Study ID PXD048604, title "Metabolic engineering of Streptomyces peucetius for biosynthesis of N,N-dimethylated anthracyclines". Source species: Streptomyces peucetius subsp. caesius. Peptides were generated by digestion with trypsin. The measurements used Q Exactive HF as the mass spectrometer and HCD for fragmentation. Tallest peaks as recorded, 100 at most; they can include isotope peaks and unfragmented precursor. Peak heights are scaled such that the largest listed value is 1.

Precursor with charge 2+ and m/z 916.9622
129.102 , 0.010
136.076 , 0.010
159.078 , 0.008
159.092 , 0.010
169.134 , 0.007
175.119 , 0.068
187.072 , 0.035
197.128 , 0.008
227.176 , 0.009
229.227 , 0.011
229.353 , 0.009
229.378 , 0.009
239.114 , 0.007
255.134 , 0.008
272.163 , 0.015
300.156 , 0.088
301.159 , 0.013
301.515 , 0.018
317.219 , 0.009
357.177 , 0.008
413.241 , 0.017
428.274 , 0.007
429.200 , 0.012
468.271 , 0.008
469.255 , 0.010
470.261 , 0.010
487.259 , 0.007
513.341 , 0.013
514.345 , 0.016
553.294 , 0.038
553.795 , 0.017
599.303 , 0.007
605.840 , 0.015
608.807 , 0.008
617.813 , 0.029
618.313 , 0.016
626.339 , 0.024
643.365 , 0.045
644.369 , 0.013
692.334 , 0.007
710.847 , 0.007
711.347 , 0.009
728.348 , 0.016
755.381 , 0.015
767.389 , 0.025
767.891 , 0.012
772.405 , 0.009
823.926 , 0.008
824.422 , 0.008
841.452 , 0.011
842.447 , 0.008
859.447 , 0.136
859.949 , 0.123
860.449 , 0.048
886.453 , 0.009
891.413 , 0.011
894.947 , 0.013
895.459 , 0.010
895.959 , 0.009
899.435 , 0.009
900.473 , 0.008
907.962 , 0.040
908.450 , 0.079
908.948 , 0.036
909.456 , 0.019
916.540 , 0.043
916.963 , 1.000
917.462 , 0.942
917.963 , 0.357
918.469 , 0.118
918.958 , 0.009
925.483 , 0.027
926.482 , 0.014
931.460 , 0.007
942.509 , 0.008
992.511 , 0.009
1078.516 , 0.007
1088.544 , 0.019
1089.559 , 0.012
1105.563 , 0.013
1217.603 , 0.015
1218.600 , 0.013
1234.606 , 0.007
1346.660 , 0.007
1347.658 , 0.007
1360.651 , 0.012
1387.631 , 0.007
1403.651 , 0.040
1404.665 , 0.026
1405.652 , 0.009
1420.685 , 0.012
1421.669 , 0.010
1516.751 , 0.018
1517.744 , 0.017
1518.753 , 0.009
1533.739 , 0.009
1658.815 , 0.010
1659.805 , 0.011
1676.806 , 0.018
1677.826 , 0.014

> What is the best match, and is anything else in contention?
- DAILGEEYGIEGTGPRR [0.99]

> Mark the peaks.
175.119 -> y1 | 428.274 -> y3 | 643.365 -> y6 | 772.405 -> y7 | 942.509 -> y9 | 1105.563 -> y10 | 553.294 -> y10^2 | 1234.606 -> y11 | 617.813 -> y11^2 | 1420.685 -> y13 | 710.847 -> y13^2 | 767.389 -> y14^2 | 823.926 -> y15^2 | 859.447 -> y16^2 | 187.072 -> b2 | 300.156 -> b3 | 413.241 -> b4 | 470.261 -> b5 | 599.303 -> b6 | 728.348 -> b7 | 891.413 -> b8 | 1658.815 -> b16 | 468.271 -> y4-17 | 626.339 -> y6-17 | 755.381 -> y7-17 | 925.483 -> y9-17 | 1088.544 -> y10-17 | 1217.603 -> y11-17 | 608.807 -> y11-18^2 | 1403.651 -> y13-17 | 1516.751 -> y14-17 | 1387.631 -> b14-18 | 159.078 -> a2 | 272.163 -> a3 | 907.962 -> parent-18^2 | 908.450 -> parent-17^2 | 916.963 -> parent^2 | 227.176 -> internal IL | 357.177 -> internal GIEG | 429.200 -> internal LGEE | 136.076 -> immonium Y | 301.159 -> b3 M+1 | 553.795 -> y10^2 M+1 | 618.313 -> y11^2 M+1 | 644.369 -> y6 M+1 | 711.347 -> y13^2 M+1 | 767.891 -> y14^2 M+1 | 824.422 -> y15^2 M+1 | 859.949 -> y16^2 M+1 | 860.449 -> y16^2 M+2 | 908.948 -> parent-17^2 M+1 | 909.456 -> parent-17^2 M+2 | 917.462 -> parent^2 M+1 | 917.963 -> parent^2 M+2 | 918.469 -> parent^2 M+3 | 926.482 -> y9-17 M+1 | 1218.600 -> y11-17 M+1 | 1404.665 -> y13-17 M+1 | 1517.744 -> y14-17 M+1 | 1518.753 -> y14-17 M+2 | 1659.805 -> b16 M+1

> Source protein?
Histidinol-phosphatase (hisN, A0ABY6IBB6), residues 64 to 80.

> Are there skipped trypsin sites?
Yes; the enzyme missed 1, after R16.

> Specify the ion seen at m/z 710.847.
m/z 710.847 corresponds to y13^2, i.e. the last 13 residues (GEEYGIEGTGPRR), charge 2+.

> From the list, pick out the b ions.
b2, b3, b4, b5, b6, b7, b8 and b16.